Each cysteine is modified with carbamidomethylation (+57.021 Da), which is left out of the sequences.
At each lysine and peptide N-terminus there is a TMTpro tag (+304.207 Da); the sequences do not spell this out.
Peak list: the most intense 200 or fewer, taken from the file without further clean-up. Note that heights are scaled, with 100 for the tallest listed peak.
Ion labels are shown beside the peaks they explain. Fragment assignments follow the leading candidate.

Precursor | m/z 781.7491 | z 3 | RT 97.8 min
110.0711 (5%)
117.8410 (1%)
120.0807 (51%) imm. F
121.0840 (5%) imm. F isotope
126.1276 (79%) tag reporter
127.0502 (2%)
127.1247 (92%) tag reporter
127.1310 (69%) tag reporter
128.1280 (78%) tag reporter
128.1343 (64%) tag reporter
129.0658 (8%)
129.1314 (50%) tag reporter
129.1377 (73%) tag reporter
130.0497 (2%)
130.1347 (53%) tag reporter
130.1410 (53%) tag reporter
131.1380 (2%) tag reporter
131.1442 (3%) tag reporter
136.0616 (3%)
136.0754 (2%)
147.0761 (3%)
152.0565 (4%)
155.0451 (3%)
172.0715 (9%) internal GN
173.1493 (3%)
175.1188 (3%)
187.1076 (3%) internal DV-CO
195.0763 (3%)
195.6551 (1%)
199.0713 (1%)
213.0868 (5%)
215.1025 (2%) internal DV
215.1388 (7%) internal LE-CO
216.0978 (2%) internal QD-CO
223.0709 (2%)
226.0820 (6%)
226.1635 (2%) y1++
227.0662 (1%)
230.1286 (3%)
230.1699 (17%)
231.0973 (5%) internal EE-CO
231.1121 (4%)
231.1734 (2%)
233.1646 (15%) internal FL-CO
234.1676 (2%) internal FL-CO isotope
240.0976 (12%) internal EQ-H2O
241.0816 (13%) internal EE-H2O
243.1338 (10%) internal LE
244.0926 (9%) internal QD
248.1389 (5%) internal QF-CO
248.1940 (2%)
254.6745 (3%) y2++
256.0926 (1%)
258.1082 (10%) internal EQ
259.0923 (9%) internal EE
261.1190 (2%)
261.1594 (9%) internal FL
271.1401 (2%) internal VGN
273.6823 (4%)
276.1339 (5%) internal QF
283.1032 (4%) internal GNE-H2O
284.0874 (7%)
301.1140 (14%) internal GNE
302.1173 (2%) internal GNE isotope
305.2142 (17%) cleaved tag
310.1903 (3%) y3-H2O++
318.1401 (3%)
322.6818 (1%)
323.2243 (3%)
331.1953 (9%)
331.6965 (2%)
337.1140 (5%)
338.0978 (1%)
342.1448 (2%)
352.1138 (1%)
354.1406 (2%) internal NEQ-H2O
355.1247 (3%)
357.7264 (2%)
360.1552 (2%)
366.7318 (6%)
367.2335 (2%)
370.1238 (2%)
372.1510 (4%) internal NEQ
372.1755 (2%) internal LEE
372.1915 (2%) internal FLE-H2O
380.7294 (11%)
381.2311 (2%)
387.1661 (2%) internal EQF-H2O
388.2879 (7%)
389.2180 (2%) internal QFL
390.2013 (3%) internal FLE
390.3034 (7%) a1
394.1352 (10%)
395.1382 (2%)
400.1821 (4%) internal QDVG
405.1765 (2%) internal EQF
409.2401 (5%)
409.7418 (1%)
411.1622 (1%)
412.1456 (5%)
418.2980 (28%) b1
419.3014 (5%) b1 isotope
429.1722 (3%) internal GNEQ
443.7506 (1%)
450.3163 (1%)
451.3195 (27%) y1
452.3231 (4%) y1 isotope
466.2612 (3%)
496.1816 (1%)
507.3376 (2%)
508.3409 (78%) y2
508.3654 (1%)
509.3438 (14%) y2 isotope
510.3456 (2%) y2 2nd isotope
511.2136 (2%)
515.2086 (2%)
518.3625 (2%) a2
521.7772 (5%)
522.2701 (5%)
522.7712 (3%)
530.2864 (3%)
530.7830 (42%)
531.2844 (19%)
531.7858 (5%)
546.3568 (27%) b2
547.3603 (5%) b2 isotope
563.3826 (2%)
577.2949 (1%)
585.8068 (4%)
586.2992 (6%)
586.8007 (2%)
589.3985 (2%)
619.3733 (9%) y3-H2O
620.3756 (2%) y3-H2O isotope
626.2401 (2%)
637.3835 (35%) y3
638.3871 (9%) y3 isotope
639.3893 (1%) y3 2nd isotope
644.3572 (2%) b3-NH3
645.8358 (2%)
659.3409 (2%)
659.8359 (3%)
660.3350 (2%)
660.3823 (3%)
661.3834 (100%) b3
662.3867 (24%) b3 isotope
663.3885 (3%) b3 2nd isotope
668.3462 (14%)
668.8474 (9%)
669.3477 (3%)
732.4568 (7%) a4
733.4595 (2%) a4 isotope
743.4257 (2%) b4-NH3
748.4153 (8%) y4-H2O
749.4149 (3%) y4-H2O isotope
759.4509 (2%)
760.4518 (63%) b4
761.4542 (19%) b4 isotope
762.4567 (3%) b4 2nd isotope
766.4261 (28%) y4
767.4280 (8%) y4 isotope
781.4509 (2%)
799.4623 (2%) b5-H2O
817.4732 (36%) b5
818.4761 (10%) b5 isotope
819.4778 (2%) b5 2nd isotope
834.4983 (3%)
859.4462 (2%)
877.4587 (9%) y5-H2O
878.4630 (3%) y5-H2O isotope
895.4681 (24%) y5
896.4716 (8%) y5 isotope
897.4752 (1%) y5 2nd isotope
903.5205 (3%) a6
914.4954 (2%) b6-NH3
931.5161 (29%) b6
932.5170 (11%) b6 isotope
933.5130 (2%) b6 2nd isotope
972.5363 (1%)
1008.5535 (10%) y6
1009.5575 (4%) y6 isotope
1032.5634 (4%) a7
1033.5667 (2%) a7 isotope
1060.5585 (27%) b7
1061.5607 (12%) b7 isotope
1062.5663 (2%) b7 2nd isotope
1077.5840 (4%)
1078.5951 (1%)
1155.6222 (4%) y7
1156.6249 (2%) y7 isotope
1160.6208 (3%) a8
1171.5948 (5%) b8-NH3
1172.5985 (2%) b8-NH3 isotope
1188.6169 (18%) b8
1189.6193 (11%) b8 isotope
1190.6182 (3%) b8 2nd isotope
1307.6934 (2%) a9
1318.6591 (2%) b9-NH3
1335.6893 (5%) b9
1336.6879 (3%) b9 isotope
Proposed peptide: LQDVGNEQFLEEEGK (0.99)
Chemical formula: C90[13C]14H165N21[15N]4O35
Error: +0.2 ppm
Cleavages seen: 14 of 14
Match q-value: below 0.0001
Protein: Threonine synthase-like 1 (THNSL1, Q8IYQ7)
Measured neutral mass: 2342.225 Da
Stretches of unproven order: none

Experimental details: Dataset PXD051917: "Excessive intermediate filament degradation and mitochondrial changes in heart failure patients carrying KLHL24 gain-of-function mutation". The analysed material came from Homo sapiens. Digestion of the proteins employed trypsin. Fragmentation: HCD; instrument: Orbitrap Exploris 480.